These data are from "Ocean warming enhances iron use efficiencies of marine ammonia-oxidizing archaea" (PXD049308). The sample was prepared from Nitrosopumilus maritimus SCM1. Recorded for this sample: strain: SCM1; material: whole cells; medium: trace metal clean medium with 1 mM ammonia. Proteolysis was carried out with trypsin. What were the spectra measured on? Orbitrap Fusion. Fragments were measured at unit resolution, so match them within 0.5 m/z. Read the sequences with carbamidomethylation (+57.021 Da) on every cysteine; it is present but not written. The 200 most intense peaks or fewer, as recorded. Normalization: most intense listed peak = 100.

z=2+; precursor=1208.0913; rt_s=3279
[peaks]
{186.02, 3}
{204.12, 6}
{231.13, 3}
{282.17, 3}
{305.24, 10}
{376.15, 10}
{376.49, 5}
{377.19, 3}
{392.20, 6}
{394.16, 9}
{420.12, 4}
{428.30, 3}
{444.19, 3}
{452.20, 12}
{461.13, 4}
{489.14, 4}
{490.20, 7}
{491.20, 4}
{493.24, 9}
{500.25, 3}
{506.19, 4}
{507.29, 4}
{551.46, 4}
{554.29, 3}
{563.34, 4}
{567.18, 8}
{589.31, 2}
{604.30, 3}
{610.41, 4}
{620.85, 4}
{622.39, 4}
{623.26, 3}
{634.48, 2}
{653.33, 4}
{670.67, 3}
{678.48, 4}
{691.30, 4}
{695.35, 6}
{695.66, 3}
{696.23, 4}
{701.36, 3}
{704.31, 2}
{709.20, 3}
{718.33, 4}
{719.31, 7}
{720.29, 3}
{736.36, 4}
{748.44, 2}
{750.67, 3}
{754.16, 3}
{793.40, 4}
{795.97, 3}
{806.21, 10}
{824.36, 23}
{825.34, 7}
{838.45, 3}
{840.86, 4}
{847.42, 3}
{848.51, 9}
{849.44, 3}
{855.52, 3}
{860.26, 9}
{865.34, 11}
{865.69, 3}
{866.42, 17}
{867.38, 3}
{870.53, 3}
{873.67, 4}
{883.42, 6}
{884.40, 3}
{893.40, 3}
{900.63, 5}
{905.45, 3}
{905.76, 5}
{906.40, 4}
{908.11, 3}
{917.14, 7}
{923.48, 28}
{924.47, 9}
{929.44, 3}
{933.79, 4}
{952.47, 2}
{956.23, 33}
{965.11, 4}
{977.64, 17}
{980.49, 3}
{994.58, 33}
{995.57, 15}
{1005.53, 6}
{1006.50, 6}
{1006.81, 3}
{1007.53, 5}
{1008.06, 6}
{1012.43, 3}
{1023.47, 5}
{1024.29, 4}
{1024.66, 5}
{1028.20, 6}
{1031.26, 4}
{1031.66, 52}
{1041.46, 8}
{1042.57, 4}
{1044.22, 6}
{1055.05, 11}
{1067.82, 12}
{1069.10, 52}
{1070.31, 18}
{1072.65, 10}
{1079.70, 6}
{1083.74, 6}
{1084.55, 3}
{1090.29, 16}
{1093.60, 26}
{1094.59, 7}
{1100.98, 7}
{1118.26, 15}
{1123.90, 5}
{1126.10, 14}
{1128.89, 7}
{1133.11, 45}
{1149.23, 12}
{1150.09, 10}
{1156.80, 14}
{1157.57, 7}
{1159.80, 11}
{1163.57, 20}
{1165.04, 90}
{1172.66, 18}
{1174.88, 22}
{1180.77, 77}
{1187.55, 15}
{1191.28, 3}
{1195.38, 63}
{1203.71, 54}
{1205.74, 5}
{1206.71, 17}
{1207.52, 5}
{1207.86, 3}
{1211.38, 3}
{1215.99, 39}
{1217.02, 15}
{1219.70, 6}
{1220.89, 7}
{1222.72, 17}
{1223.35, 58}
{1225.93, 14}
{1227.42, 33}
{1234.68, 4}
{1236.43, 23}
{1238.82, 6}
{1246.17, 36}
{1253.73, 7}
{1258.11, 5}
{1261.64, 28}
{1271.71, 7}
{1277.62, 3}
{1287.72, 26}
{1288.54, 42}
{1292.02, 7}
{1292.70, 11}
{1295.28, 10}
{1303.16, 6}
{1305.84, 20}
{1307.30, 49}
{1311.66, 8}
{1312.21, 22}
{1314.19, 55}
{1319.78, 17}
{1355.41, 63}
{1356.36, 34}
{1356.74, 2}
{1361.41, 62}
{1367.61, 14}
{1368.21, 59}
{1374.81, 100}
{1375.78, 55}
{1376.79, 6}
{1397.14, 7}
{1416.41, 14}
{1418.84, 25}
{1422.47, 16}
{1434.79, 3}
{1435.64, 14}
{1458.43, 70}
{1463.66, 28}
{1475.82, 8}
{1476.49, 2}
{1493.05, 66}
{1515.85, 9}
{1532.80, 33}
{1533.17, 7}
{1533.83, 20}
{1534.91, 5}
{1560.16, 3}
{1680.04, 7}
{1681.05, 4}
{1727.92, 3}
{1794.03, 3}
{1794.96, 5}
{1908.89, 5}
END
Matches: {"ETYLDNFGTPAIVAVEQDFTGK": "high"}
Mods: none
Error: +1.6 ppm
Intensity explained: 22%
Bond coverage: 16 of 21
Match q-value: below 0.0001
Neutral mass: 2414.168 Da
Residues whose order the peaks leave open: E1-T2, L4-D5, P10-I12, G21-K22
Peak annotations:
204.12 → y2
231.13 → b2
305.24 → y3
376.15 → b3-H2O
394.16 → b3
452.20 → y4
567.18 → y5
604.30 → b5-H2O
622.39 → b5
695.35 → y6
718.33 → b6-H2O
719.31 → b6-NH3
720.29 → b6-NH3 isotope
736.36 → b6
824.36 → y7
825.34 → y7 isotope
855.52 → a7
865.34 → b7-H2O
866.42 → b7-NH3
867.38 → b7-NH3 isotope
883.42 → b7
884.40 → b7 isotope
923.48 → y8 or b8-NH3
977.64 → y9-NH3
994.58 → y9
995.57 → y9 isotope
1023.47 → b9-H2O
1024.29 → b9-H2O isotope
1041.46 → b9
1042.57 → b9 isotope
1093.60 → y10
1094.59 → y10 isotope
1356.74 → y13-H2O
1374.81 → y13
1375.78 → y13 isotope
1475.82 → y14
1493.05 → b14
1515.85 → y15-NH3
1532.80 → y15
1680.04 → y16
1681.05 → y16 isotope
1794.03 → y17